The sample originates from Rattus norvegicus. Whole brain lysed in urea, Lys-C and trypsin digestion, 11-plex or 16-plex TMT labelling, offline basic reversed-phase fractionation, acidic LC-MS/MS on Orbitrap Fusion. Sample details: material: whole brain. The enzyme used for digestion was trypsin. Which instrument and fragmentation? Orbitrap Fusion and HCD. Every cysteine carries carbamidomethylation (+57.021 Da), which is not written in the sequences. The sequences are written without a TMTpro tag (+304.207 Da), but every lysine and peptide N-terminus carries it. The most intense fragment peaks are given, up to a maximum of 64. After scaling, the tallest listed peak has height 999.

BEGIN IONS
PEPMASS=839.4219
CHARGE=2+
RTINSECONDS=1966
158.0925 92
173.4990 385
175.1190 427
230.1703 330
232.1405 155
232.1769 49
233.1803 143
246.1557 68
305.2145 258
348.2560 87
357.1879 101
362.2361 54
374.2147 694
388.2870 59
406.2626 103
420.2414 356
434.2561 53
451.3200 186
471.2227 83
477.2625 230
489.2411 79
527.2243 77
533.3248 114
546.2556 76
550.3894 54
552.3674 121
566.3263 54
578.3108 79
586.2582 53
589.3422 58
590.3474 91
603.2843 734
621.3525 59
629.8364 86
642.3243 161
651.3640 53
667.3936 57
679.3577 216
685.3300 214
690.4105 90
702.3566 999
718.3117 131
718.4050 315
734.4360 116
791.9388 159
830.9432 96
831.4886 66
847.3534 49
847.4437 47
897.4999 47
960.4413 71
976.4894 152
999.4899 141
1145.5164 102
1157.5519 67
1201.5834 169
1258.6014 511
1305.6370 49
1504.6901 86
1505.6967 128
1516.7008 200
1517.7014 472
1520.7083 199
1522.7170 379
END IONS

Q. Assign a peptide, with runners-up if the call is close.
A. DLGQIEDNDQAR
Match confidence: confident, 99%
Alternatives: n/a

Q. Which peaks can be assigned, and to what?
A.
603.2843,y5
374.2147,y3
1258.6014,y11
175.1190,y1
420.2414,b1
718.4050,b4
305.2145,tag ion
718.3117,y6
533.3248,b2
1145.5164,y10
357.1879,y3-NH3
158.0925,y1-NH3
590.3474,b3
690.4105,a4
489.2411,y4
960.4413,y8
246.1557,y2
831.4886,b5
586.2582,y5-NH3
847.3534,y7

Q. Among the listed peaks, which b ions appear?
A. b1, b2, b3, b4 and b5.

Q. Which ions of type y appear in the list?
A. y1, y2, y3, y4, y5, y6, y7, y8, y10 and y11.

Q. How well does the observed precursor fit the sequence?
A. Against the calculated m/z of 839.4218, the error is +0.1 ppm.

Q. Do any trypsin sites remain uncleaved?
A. None were missed.